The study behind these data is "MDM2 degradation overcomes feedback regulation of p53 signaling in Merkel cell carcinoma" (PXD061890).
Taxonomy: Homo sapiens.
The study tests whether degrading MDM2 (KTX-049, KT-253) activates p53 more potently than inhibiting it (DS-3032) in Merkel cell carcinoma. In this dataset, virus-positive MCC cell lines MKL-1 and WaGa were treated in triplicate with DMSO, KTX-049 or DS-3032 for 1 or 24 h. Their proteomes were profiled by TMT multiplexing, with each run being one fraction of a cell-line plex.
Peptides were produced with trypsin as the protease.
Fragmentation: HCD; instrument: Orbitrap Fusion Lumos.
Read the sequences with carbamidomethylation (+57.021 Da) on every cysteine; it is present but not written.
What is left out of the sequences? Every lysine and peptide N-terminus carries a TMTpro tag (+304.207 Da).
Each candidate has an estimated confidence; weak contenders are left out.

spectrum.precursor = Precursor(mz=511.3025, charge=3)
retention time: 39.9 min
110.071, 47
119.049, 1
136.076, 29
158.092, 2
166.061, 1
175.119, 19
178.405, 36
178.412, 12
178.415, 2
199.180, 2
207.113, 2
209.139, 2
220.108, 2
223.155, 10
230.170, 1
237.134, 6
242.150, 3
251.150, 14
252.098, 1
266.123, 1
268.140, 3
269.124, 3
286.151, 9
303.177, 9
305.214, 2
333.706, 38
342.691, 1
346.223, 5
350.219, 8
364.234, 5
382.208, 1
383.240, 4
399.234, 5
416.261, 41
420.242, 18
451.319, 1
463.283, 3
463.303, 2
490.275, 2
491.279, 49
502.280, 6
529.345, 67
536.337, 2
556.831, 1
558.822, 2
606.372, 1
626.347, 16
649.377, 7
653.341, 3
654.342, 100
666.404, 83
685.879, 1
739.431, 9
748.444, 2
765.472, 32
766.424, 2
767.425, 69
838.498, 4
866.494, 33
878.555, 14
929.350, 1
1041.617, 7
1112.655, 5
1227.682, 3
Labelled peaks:
ion	m/z
y1	175.12
y2	303.18
y3	416.26
y4	529.35
y5	666.40
y5++	333.71
y6	765.47
y6++	383.24
y7	878.56
y8	1041.62
y9	1112.66
y9++	556.83
b1	420.24
b2	491.28
b3	654.34
b4	767.43
b5	866.49
b6++	502.28
b7++	558.82
y1-NH3	158.09
y2-NH3	286.15
y3-NH3	399.23
y5-NH3	649.38
y6-NH3	748.44
a2	463.28
a3	626.35
a4	739.43
a5	838.50
internal VH-CO	209.14
internal HL-CO	223.16
internal VH	237.13
internal IQ	242.15
internal HL	251.15
internal LVH	350.22
internal HLI	364.23
internal LVHL	463.30
Imm-H	110.07
Imm-Y	136.08
tag ion	305.21
What it could be: {"DAYLVHLIQR": "secure, 99%"}
Elemental formula: C64[13C]7H115N17[15N]2O18 | Monoisotopic mass: 1530.8843 Da | Share of listed intensity explained: 89% | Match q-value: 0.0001 | Source protein: Probable ATP-dependent RNA helicase DDX49 (DDX49, Q9Y6V7) | Protein positions: 232-241 | Order not shown by the fragments: none